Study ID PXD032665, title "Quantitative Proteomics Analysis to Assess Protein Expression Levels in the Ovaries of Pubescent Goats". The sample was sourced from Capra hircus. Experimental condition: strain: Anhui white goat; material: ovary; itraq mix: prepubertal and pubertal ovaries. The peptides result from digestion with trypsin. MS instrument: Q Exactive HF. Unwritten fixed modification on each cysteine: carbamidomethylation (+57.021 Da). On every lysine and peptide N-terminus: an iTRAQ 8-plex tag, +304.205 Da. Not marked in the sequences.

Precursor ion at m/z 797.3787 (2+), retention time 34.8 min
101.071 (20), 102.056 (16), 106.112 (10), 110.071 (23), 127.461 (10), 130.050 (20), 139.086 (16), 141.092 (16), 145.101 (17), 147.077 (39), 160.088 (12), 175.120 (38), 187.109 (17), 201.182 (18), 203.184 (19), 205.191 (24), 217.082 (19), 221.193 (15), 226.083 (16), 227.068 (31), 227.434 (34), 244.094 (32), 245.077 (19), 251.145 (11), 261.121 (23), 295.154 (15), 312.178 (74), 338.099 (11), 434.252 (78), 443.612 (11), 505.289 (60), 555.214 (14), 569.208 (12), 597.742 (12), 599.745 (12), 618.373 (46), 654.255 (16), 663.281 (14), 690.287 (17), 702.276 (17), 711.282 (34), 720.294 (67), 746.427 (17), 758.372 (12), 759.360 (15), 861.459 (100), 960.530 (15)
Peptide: EALQDVEDENQ
Confidence: almost certain
Modifications: only the fixed ones | Chemical formula: C58[13C]7H104N17[15N]O28 | Share of listed intensity explained: 39% | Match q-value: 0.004 | Taxon: Capra hircus | Measured neutral mass: 1592.743 Da | Stretches of unproven order: E7-E9
Fragment matches: 101.071 [imm(Q)], 102.056 [imm(E)], 130.050 [y1-NH3], 147.077 [y1], 244.094 [y2-NH3], 261.121 [y2], 434.252 [b1], 505.289 [b2], 618.373 [b3], 746.427 [b4], 861.459 [b5], 960.530 [b6]